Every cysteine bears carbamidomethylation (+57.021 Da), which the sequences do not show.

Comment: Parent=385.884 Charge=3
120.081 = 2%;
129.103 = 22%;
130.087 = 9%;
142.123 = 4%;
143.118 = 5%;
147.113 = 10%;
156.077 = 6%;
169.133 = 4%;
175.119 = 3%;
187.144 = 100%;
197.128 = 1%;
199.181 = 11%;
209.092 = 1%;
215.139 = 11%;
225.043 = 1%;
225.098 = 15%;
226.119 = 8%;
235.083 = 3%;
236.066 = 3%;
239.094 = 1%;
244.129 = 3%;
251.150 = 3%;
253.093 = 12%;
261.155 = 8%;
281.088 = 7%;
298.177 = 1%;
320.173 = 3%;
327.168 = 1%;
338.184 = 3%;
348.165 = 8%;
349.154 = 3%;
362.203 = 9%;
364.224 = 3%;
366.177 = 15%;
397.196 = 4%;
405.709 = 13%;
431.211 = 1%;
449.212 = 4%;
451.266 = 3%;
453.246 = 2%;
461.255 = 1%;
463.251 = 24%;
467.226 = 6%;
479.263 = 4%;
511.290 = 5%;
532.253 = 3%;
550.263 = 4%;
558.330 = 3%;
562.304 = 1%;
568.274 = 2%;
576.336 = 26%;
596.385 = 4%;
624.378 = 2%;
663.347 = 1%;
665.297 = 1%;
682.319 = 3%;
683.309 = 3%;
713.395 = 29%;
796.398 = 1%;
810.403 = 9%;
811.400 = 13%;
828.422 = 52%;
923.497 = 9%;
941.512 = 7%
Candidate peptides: {"TLIN(+0.98)HLTTNK": "99%"}
Modifications: deamidation on N4 | Elemental formula: C50H86N14O17 | Monoisotopic mass: 1154.6295 Da | Order not fixed by the main ion series: T1-L2
Ion assignments:
129.103	y_1-H2O
130.087	y_1-NH3
147.113	y_1
187.144	a_2
197.128	b_2-H2O
215.139	b_2
225.098	internal N(+0.98)H-CO
244.129	y_2-NH3
251.150	internal HL
253.093	internal N(+0.98)H
261.155	y_2
362.203	y_3
366.177	internal IN(+0.98)H
405.709	y_7-H2O++
453.246	internal HLTT
463.251	y_4
467.226	internal N(+0.98)HLT
479.263	internal LIN(+0.98)H
558.330	y_5-H2O
562.304	b_5-H2O
576.336	y_5
713.395	y_6
811.400	y_7-NH3
828.422	y_7
923.497	y_8-H2O
941.512	y_8

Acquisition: The study covers Spodoptera frugiperda and Trichoplusia ni. Cleavage enzyme: trypsin. The software merged each recognised isotope cluster into one peak at charge 1.